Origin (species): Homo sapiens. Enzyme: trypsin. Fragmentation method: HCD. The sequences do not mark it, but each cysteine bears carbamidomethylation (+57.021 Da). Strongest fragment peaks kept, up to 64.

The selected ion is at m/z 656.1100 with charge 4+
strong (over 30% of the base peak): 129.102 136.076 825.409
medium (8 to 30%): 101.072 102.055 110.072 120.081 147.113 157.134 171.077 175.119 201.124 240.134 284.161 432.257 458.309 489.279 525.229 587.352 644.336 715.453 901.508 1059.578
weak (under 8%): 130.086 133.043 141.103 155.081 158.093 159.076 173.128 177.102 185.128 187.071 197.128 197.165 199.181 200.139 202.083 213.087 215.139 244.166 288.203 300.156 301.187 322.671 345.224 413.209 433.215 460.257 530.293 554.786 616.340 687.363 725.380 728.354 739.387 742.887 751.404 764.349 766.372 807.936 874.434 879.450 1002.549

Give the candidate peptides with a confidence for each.
KLEEKEHLLQSNIGTGEKELGLR
Posterior probability: 99%

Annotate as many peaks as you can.
101.072 immonium Q
102.055 immonium E
110.072 immonium H
158.093 y1-NH3
175.119 y1
288.203 y2
300.156 int(ELG)
345.224 y3
458.309 y4
530.293 y10++
587.352 y5
616.340 b10-NH3++
687.363 y13++
715.453 y6
725.380 b12++
742.887 y14-NH3++
751.404 y14++
807.936 y15++
901.508 y8
1002.549 y9
1059.578 y10